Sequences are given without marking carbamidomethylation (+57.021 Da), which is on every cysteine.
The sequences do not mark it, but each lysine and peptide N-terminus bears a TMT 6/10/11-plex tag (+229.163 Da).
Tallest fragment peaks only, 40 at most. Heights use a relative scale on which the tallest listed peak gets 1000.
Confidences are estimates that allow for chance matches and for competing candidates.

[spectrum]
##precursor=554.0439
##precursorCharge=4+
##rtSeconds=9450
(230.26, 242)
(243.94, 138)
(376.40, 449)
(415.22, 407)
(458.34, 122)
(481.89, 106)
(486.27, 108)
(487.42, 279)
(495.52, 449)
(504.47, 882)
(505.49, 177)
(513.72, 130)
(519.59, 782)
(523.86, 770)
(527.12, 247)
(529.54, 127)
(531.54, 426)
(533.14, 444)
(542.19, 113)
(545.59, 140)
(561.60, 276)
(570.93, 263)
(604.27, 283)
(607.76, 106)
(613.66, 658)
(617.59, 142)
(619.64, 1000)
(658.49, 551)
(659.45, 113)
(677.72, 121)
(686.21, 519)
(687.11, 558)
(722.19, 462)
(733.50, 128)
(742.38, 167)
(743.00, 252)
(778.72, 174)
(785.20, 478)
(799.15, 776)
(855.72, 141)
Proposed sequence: EVAELAECIGSGLIQK, carrying a calcium ion in place of two protons (+37.947 Da) at an undetermined site
Confidence: strong, 90%
Source protein: Long-chain-fatty-acid--CoA ligase 1 (Acsl1, P41216)
Organism: Mus musculus
Fragment ions:
| m/z | ion |
|---|---|
| 376.40 | y1 |
| 504.47 | y2 |
| 617.59 | y3 |
| 686.21 | y10++ |
| 722.19 | y11++ |
| 778.72 | y12++ |
| 458.34 | b2 |
| 529.54 | b3 |
| 658.49 | b4 |
| 742.38 | b12++ |
| 799.15 | b13++ |
| 855.72 | b14++ |
| 487.42 | y2-NH3 |
| 733.50 | b12-H2O++ |
| 505.49 | y2 iso1 |
| 659.45 | b4 iso1 |

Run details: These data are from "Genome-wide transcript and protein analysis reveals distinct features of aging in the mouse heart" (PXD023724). Source species: Mus musculus. The proteins underwent trypsin digestion. Instrument = Orbitrap Fusion; fragmentation = CID. The fragment scans are low resolution (about ±0.5 m/z).